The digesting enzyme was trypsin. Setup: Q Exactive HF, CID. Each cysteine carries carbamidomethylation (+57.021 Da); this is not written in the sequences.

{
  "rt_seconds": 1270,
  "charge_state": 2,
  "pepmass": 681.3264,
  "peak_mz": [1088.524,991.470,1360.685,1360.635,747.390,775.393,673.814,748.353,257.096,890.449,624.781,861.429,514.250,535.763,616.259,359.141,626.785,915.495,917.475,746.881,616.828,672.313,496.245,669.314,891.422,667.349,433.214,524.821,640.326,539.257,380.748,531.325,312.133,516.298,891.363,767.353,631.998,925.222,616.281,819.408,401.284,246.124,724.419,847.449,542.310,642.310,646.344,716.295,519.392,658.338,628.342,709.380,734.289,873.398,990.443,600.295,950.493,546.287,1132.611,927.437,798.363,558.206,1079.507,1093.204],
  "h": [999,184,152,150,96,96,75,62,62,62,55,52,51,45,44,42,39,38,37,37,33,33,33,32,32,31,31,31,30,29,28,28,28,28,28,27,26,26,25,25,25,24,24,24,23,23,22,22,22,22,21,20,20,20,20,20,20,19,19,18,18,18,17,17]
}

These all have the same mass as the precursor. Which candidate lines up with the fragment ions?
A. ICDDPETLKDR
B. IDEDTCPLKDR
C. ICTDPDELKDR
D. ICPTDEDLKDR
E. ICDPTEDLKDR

Answer: D
For the b and y ions, the match counts are 3 for A, 2 for B, 4 for C, 8 for D and 6 for E.

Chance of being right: 99%
Assignments:
531.325	y4
646.344	y5
775.393	y6
991.470	y8
496.245	y8^2
1088.524	y9
624.781	y10^2
716.295	b6
628.342	y5-H2O
873.398	y7-NH3
535.763	y9-H2O^2
616.259	y10-NH3^2
246.124	a2
672.313	precursor-H2O^2
359.141	internal CPT
558.206	internal PTDED